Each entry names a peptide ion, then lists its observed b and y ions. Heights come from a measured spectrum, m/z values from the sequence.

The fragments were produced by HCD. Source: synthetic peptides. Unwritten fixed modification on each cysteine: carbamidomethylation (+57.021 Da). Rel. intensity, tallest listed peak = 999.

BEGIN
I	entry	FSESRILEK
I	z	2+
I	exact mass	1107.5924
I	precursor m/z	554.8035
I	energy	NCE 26
     mass         I     label
=============================
  147.113       999        y1
  235.108       343        b2
  276.155       293        y2
  373.232       112      y6^2
  389.239       150        y3
  417.229        90      b7^2
  437.753       127      y7^2
  481.269       532      y8^2
  607.283       271        b5
  720.367       205        b6
  745.457       239        y6
  833.452       538        b7
  874.499       294        y7
  961.531       222        y8
  962.494       788        b8
END

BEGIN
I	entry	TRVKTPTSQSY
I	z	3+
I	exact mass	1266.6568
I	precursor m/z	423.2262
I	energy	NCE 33
     mass         I     label
=============================
  182.081       999        y1
  258.156        78        b2
  269.113       248        y2
  293.687        71      b5^2
  357.224       102        b3
  392.737       148      b7^2
  436.253       178      b8^2
  485.319       226        b4
  500.283        79      b9^2
  586.367       126        b5
END

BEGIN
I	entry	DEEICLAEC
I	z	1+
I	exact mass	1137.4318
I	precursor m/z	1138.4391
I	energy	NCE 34
     mass         I     label
=============================
  179.048       240        y1
  245.077       474        b2
  308.091        71        y2
  374.119       999        b3
  379.128        76        y3
  487.203       290        b4
  492.212        31        y4
  647.234       150        b5
  652.243        31        y5
  760.318        31        b6
  831.355        22        b7
END

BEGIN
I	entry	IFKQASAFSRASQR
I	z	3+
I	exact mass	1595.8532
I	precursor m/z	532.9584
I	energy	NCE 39
     mass         I     label
=============================
  175.119       268        y1
  261.160        28        b2
  303.178        15        y2
  352.694        13      y6^2
  390.210        31        y3
  426.228        30      y7^2
  461.247        73        y4
  461.746        35      y8^2
  505.262       178      y9^2
  540.781       598     y10^2
  604.810       999     y11^2
  668.858       613     y12^2
  675.382        10        b6
  742.392       223     y13^2
 1009.517        11        y9
 1080.554        11       y10
 1208.613         6       y11
END

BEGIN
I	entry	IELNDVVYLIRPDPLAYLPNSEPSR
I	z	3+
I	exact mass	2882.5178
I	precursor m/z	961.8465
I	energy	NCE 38
     mass         I     label
=============================
  175.119       184        y1
  243.134       927        b2
  262.151        17        y2
  356.218        64        b3
  359.204       616        y3
  393.691        37      y7^2
  470.261        34        b4
  488.246        53        y4
  567.283        22     y10^2
  575.278        98        y5
  585.288        58        b5
  684.356        19        b6
  689.321        68        y6
  786.374       600        y7
  856.442        47     y15^2
  899.458       120        y8
  912.984        40     y16^2
  969.526        86     y17^2
 1051.057       177     y18^2
 1062.521       104        y9
 1100.592       201     y19^2
 1133.559        87       y10
 1150.126        96     y20^2
 1207.639        64     y21^2
 1246.643        12       y11
 1264.661        93     y22^2
 1321.203        60     y23^2
 1343.695       999       y12
 1385.724        16     y24^2
 1458.722        12       y13
 1540.837        21       b13
 1555.775       112       y14
END

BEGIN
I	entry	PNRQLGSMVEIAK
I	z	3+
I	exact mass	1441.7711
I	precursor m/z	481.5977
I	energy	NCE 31
     mass         I     label
=============================
  147.113       603        y1
  184.606        20      b3^2
  212.103        77        b2
  218.150       533        y2
  248.635       344      b4^2
  280.176        28      y5^2
  305.177       178      b5^2
  331.234       350        y3
  333.688        96      b6^2
  345.696        48      y6^2
  368.204       241        b3
  377.204       249      b7^2
  442.724       252      b8^2
  460.277       388        y4
  492.258       213      b9^2
  496.263       363        b4
  556.779       502     b10^2
  559.345       673        y5
  609.347       106        b5
  616.345       204     y11^2
  666.368       216        b6
  673.366       999     y12^2
  690.385       305        y6
  753.400       267        b7
  777.417       323        y7
  834.439       469        y8
  884.441       238        b8
  947.523        25        y9
  983.509        94        b9
 1112.552       204       b10
END

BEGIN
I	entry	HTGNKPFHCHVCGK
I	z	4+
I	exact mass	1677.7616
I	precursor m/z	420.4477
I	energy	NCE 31
     mass         I     label
=============================
  147.113       132        y1
  204.134       301        y2
  232.120        28      y4^2
  239.114       538        b2
  296.135        77        b3
  300.650       131      y5^2
  318.167        22      b6^2
  364.165       795        y3
  380.665       238      y6^2
  381.173       559      y9^3
  406.186        98     b10^3
  410.178       211        b4
  423.871        52     y10^3
  439.209        24     b11^3
  449.195       670      y7^2
  460.230        80      b8^2
  463.233       336        y4
  480.892        66     y12^3
  511.559        92     b13^3
  514.575       187     y13^3
  522.729       529      y8^2
  538.273       180        b5
  540.246        85      b9^2
  571.255       999      y9^2
  600.292       378        y5
  608.775       196     b10^2
  635.303        63     y10^2
  658.309        21     b11^2
  720.835        35     y12^2
  760.323       347        y6
  782.394        30        b7
  897.382       226        y7
 1044.450        36        y8
END

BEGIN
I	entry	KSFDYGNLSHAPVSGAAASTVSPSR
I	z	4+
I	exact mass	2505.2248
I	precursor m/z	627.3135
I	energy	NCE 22
     mass         I     label
=============================
  175.119        19        y1
  180.106        22      y3^2
  216.134        13        b2
  223.622        20      y4^2
  273.156        39      y5^2
  323.680        64      y6^2
  359.204       462        y3
  367.196       106      y7^2
  402.714        33      y8^2
  438.233        13      y9^2
  439.879         7     b12^3
  446.236       999        y4
  463.224         7      b8^2
  473.751        12     y10^2
  478.230        15        b4
  501.912         8     b14^3
  520.920        23     b15^3
  544.599       244     b16^3
  545.304       659        y5
  568.278       376     b17^3
  575.270        21     b10^2
  591.957       451     b18^3
  595.312        21     y13^2
  610.788       114     b11^2
  620.967       243     b19^3
  646.352       479        y6
  708.849        67     b13^2
  716.683        65     b22^3
  733.384       423        y7
  752.365        60     b14^2
  780.876       192     b15^2
  804.421       102        y8
  816.394       536     b16^2
  851.913       606     b17^2
  875.458        20        y9
  887.431       291     b18^2
  930.947        90     b19^2
  981.471        50     b20^2
END